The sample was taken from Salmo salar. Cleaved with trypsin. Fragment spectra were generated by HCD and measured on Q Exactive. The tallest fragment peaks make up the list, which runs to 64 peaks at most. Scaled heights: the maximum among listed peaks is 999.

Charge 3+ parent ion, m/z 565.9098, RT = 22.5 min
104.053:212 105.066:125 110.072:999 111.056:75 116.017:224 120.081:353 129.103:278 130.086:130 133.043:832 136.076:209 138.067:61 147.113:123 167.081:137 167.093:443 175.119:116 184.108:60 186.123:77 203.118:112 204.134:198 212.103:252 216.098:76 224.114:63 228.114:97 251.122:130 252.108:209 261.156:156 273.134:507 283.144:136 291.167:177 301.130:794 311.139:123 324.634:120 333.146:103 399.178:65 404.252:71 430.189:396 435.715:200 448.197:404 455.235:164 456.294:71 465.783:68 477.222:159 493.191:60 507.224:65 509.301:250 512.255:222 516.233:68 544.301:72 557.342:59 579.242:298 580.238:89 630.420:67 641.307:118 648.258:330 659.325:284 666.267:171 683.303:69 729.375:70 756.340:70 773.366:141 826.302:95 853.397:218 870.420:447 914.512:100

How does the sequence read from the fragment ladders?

The precursor appears at m/z 565.9098 with charge 3+; its neutral mass is 1694.708 Da.

y-ion series, C-terminus onward, starting at 19.018 (water plus a proton):
y1 147.113: +128.095 = K
y2 204.134: +57.021 = G
y3 261.156: +57.022 = G
y4 455.235: +194.079 = H(+57.02)
y5 512.255: +57.020 = G
y6 659.325: +147.070 = F
y7 773.366: +114.041 = N
y8 870.420: +97.054 = P
What remains between the final y ion and the whole peptide (MH+)? 825.29 = an unassigned stretch

b ions read from the N-terminal end; the starting point is a proton (1.007):
b2 301.130: +300.123 = a gap that fits H + Y, or N + W (order open)
b3 448.197: +147.067 = F
b4 579.242: +131.045 = M
b5 666.267: +87.025 = S
b6 826.302: +160.035 = C(+57.02)

Sequence with mass gaps: {300.123}FMSC(+57.02)PNFGH(+57.02)GGK.

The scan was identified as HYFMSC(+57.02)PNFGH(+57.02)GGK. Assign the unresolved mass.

300.123 Da is HY, whose residues add up to 300.122.
Calculated mass 1694.708 Da; observed 1694.708 Da.

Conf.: very likely
Matched peaks: {"immonium H": 110.072, "immonium C(cam)": 133.043, "b2": 301.130, "a2": 273.134, "y8": 870.420, "b3": 448.197, "b3-H2O": 430.189, "immonium F": 120.081, "b5-H2O": 648.258, "b4": 579.242, "y6": 659.325, "y1-H2O": 129.103, "int. PN": 212.103, "y5": 512.255, "y8-NH3": 853.397, "immonium M": 104.053, "int. GH(+57.02)": 252.108, "immonium Y": 136.076, "y8++": 435.715, "y2": 204.134, "b5": 666.267, "y4": 455.235, "y3": 261.156, "y7": 773.366, "int. YF-CO": 283.144, "y1-NH3": 130.086, "y1": 147.113, "int. YF": 311.139, "b5-H2O++": 324.634, "b6": 826.302, "y2-H2O": 186.123, "y7-NH3": 756.340, "int. FGH(+57.02)": 399.178, "int. GH(+57.02)-CO": 224.114, "int. PN-CO": 184.108}